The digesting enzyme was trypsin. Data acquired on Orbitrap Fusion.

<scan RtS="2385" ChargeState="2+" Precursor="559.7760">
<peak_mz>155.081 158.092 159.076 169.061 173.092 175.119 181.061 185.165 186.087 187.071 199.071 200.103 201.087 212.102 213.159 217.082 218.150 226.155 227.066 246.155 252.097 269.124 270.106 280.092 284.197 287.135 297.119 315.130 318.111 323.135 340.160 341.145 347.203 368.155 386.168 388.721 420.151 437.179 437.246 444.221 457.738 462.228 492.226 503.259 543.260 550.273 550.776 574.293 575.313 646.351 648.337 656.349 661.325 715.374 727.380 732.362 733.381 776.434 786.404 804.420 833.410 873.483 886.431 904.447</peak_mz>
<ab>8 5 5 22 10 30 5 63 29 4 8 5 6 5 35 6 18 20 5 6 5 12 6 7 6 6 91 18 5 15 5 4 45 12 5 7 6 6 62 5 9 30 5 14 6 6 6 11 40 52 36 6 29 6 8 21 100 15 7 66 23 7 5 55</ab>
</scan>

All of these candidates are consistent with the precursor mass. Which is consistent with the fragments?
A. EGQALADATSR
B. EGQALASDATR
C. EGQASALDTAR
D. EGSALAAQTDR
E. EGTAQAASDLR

Select C (EGQASALDTAR). Ion types: b and y; matched: 6 for A, 8 for B, 11 for C, 3 for D and 2 for E.

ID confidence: secure
Fragment matches: int TA-H2O = 155.081, y(1)-NH3 = 158.092, a(2) = 159.076, b(2)-H2O = 169.061, int TA = 173.092, y(1) = 175.119, int GQ = 186.087, b(2) = 187.071, int DT-H2O = 199.071, int QA = 200.103, int DT = 217.082, y(2) = 246.155, a(3) = 287.135, b(3)-H2O = 297.119, b(3) = 315.130, y(3) = 347.203, b(4)-H2O = 368.155, b(4) = 386.168, y(4)-H2O = 444.221, y(9)-H2O++ = 457.738, y(4) = 462.228, y(5) = 575.313, y(6) = 646.351, y(7)-H2O = 715.374, y(7) = 733.381, y(8)-H2O = 786.404, y(8) = 804.420
Likely co-fragmented peptide: VIATASAGAAER, 2+, precursor 558.80. Ions: b(2) = 213.159, b(3) = 284.197, y(5) = 503.259, y(6) = 574.293, y(7) = 661.325, y(8) = 732.362, y(9) = 833.410, y(10) = 904.447